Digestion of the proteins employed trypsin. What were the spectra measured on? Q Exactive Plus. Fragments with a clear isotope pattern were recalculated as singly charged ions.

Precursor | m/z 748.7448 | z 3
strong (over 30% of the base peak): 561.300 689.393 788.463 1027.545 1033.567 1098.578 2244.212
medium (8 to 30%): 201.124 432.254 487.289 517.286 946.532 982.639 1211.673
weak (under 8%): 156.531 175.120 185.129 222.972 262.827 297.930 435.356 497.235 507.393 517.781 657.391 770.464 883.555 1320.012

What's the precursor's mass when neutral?
The calculation (m/z − 1.00728) × 3 returns 2243.213 Da.

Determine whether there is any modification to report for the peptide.
Modifications to report: none.

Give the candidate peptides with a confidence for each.
VTVVRDELDAISSAVKESLGR
Estimated probability: 99%

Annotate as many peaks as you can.
175.120 y1
432.254 y4
561.300 y5
689.393 y6
788.463 y7
946.532 y9
1033.567 y10
517.286 y10++
201.124 b2
1027.545 b9
1098.578 b10
1211.673 b11
2244.212 precursor
185.129 internal AI

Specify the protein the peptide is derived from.
Putative molybdopterin binding protein (NVIE_021140, A0A060HSC6), residues 40 to 60.